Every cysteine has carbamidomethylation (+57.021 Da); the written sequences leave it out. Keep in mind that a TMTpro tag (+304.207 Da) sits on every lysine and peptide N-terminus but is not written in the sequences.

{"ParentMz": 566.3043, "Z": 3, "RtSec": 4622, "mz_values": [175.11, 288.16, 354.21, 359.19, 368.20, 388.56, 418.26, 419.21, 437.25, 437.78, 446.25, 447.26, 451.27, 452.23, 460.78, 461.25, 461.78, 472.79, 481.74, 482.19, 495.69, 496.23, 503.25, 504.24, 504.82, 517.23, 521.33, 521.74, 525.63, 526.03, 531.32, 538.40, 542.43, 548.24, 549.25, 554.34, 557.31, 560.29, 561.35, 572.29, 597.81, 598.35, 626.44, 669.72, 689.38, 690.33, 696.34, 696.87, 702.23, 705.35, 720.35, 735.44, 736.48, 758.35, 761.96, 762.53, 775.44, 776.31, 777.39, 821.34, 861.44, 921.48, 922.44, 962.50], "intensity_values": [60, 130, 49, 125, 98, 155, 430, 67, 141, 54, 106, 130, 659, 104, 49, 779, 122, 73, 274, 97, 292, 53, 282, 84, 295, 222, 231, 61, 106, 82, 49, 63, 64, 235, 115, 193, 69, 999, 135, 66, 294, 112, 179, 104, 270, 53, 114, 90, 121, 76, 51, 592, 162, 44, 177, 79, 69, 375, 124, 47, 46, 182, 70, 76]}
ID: LPGYWSEGGSALR [99%]
PTMs: only the fixed ones
Calculated mass: 1695.8905 Da
Mass error: +0.3 ppm
Bonds covered: 11 of 12
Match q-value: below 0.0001
Protein match: Diaminobutyrate-pyruvate transaminase & L-2,4-diaminobutyrate decarboxylase (KY5_6408c, A0A291QIU2)
Neutral mass: 1695.891 Da
Order taken from the database: P2-G3
Ions assigned: 175.11: y1+ | 288.16: y2+ | 359.19: y3+ | 388.56: y8++ | 418.26: b1+ | 419.21: b1+ isotope | 446.25: y4+ | 461.25: b5++ | 472.79: y9-H2O++ | 481.74: y9++ | 495.69: b6-H2O++ | 503.25: y5+ | 504.24: y5+ isotope | 504.82: b6++ | 554.34: b3-H2O+ or y10-H2O++ | 560.29: y6+ | 561.35: y6+ isotope | 572.29: b3+ | 597.81: b8++ | 626.44: b9++ | 669.72: b10++ | 689.38: y7+ | 690.33: y7+ isotope | 696.34: b11-H2O++ | 705.35: b11++ | 735.44: b4+ | 736.48: b4+ isotope | 758.35: y8-H2O+ | 761.96: b12++ | 776.31: y8+ | 777.39: y8+ isotope | 921.48: b5+ | 922.44: b5+ isotope | 962.50: y9+

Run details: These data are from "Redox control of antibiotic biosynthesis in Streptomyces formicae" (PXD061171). Material from Streptomyces formicae was analysed. Experimental condition: material: whole-cell biomass; medium: SFM agar; time: 5 days growth. The protease used was trypsin. These are CID spectra acquired on Orbitrap Eclipse. Fragments were measured at unit resolution, so match them within 0.5 m/z.